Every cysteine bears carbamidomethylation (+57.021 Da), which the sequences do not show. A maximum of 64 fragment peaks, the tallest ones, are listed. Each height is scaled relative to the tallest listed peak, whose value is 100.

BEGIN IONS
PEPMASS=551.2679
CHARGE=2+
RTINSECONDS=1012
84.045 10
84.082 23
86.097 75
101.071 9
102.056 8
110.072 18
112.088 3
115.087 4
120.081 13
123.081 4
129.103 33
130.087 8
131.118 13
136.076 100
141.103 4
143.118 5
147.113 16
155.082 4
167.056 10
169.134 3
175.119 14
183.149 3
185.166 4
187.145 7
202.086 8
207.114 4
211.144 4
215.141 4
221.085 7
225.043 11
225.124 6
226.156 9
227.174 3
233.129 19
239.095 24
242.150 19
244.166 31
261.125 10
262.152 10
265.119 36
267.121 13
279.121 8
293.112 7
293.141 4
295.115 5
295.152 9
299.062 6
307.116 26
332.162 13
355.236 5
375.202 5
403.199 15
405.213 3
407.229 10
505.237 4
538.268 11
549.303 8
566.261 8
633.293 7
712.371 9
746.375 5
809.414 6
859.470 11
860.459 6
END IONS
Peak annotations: imm. E-H2O at 84.05, imm. K-NH3 at 84.08, imm. E at 102.06, y1-H2O at 129.10, y1-NH3 at 130.09, imm. Y at 136.08, y1 at 147.11, y2-H2O at 226.16, y2 at 244.17, a2 at 265.12, b2 at 293.11, PYA internal at 332.16, PYAA internal at 403.20, y7²⁺ at 405.21, y3 at 407.23, y5 at 549.30, PYAAY internal at 566.26, y6 at 712.37, y7 at 809.41
Likeliest peptide: YEPYAAYPK
Estimated confidence: 0.99
Elemental formula: C54H72N10O15 | Calculated mass: 1100.5179 Da | Precursor mass error: +3.1 ppm | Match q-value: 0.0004 | Protein: NADH-quinone oxidoreductase subunit D (nuoD, A0A0K2G6W7) | Residues: 256-264 | Taxon: Nitrospira moscoviensis | Observed mass: 1100.521 Da
Probably mixed in: LQLLQQDSR [z=2] - y1 at 175.12, b2 at 242.15, y2 at 262.15, b3 at 355.24, y4 at 505.24, y5 at 633.29, y6 at 746.38

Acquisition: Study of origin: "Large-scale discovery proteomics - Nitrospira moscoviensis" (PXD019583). Species sampled: Nitrospira moscoviensis. Conditions of this sample: strain: M-1; genome: NZ_CP011801.1; material: cells; medium: NOB mineral salts medium with nitrite; setting: membrane bioreactor, steady state; extract: membrane protein fraction (DDM solubilised). For digestion, trypsin was used. Spectrometer: Q Exactive.